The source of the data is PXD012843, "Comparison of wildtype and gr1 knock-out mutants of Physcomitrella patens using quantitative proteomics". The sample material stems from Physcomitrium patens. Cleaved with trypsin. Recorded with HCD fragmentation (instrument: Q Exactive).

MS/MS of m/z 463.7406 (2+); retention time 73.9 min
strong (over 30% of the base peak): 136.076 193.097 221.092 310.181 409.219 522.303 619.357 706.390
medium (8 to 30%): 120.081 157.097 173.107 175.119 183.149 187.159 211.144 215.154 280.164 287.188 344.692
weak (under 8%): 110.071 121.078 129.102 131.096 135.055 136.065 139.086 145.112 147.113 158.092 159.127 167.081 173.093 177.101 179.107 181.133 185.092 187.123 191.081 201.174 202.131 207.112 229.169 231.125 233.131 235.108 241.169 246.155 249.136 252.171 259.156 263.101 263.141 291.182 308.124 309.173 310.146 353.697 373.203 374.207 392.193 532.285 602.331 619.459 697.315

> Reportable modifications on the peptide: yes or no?
No modifications to list.

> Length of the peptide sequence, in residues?
Number of residues: 8.

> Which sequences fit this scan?
GYSPIYAR
Confidence in the match: 0.99
Other contenders: nothing close

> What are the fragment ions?
mz,ion
136.076,immonium Y
157.097,int. SP-CO
158.092,y1-NH3
167.081,int. SP-H2O
175.119,y1
183.149,int. PI-CO
185.092,int. SP
193.097,a2
207.112,int. YA-CO
211.144,int. PI
221.092,b2
235.108,int. YA
246.155,y2
308.124,b3
310.181,y5^2
344.692,y6-H2O^2
353.697,y6^2
374.207,int. PIY
392.193,y3-NH3
409.219,y3
522.303,y4
602.331,y5-NH3
619.357,y5
706.390,y6